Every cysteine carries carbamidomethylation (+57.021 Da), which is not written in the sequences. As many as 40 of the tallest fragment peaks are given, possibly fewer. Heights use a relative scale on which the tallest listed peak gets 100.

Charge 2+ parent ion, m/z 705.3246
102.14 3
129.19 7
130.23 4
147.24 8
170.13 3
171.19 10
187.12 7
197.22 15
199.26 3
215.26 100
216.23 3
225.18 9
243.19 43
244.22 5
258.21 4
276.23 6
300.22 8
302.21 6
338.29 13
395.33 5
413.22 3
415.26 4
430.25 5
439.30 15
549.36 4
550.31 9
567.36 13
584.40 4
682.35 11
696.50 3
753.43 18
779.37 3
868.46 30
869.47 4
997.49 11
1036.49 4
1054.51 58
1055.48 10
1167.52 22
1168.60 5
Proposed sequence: EILGEDADQYEK
How sure: 99%
Mods: none
Formula: C60H92N14O25
Precursor error: -0.8 ppm
Bond coverage: 10 of 11
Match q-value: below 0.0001
Precursor neutral mass: 1408.635 Da
Order taken from the database: E1-I2
Explained peaks: a1 102.14; y1-H2O 129.19; y1 147.24; a2 215.26; b2-H2O 225.18; b2 243.19; y2-H2O 258.21; y2 276.23; b3-H2O 338.29; b4-H2O 395.33; b4 413.22; y3 439.30; y4-H2O 549.36; y4-NH3 550.31; y4 567.36; y10++ 584.40; y5 682.35; prec-H2O++ 696.50; y6 753.43; y7 868.46; y7 isotope 869.47; y8 997.49; y9-H2O 1036.49; y9 1054.51; y9 isotope 1055.48; y10 1167.52; y10 isotope 1168.60

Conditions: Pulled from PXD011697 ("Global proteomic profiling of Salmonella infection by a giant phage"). Digestion protease: trypsin. Acquired on Orbitrap Fusion Lumos. Fragments were measured at unit resolution, so match them within 0.5 m/z.